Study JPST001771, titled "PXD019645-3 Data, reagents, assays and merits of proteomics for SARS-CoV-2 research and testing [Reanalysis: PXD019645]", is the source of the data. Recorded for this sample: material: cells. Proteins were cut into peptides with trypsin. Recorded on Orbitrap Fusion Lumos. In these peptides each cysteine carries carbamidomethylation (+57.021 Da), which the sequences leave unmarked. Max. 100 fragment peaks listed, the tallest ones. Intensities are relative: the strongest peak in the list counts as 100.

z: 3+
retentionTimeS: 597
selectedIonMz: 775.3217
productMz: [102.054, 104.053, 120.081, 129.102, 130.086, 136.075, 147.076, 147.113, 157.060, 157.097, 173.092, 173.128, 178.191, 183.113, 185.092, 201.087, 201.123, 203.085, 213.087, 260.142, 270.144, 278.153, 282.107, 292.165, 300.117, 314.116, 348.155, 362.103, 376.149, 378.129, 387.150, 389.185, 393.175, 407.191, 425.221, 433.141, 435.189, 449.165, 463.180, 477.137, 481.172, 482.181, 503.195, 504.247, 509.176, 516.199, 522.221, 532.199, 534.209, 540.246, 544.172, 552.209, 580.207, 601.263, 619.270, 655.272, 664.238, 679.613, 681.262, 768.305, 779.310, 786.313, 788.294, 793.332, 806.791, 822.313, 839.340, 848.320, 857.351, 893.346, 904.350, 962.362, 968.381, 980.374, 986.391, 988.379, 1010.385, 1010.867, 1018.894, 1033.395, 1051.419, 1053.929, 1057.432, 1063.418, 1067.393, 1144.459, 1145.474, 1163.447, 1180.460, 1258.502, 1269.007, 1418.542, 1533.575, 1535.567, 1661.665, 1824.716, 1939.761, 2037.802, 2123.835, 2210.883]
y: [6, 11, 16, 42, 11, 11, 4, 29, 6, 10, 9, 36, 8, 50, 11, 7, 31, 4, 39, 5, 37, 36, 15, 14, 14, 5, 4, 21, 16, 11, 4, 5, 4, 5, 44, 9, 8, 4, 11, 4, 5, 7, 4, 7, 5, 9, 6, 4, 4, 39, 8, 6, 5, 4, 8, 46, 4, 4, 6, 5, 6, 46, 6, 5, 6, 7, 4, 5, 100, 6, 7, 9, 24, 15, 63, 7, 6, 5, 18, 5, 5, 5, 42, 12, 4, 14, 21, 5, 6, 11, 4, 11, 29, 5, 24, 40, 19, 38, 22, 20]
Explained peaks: y1 (147.11), y2 (278.15), y3 (425.22), y4 (540.25), y5 (655.27), y6 (786.31), y7 (857.35), y8 (986.39), y9 (1057.43), y10 (1144.46), y11 (1258.50), y12 (1418.54), y13 (1533.58), y14 (1661.67), y15 (1824.72), y16 (1939.76), y17++ (1018.89), y18 (2123.84), y19 (2210.88), b2 (201.12), y1-H2O (129.10), y1-NH3 (130.09), y2-H2O (260.14), y6-H2O (768.31), y7-H2O (839.34), y8-H2O (968.38), y14-H2O++ (822.31), y15-NH3++ (904.35), y17-NH3++ (1010.39), b2-H2O (183.11), b3-H2O (270.14), b10-NH3 (1163.45), a2 (173.13), int(SP-CO) (157.10), int(AE-CO) (173.09), int(SP) (185.09), int(AE) (201.09), int(AM) (203.09), int(PD) (213.09), int(SPD-H2O) (282.11), int(YK) (292.17), int(SPD) (300.12), int(MDD) (362.10), int(PDY) (376.15), int(DDF) (378.13), int(SSPD) (387.15), int(DYK) (407.19), int(AMDD) (433.14), int(SPDY) (463.18), int(DCNS) (477.14), int(PDYK) (504.25), int(DYKD) (522.22), int(PDYKD) (619.27), imm(E) (102.05), imm(M) (104.05), imm(F) (120.08), imm(Y) (136.08)
Top candidate: ISSPDYKDCNSAEAMDDFMK, probability 0.99
Residues the ladder does not order: none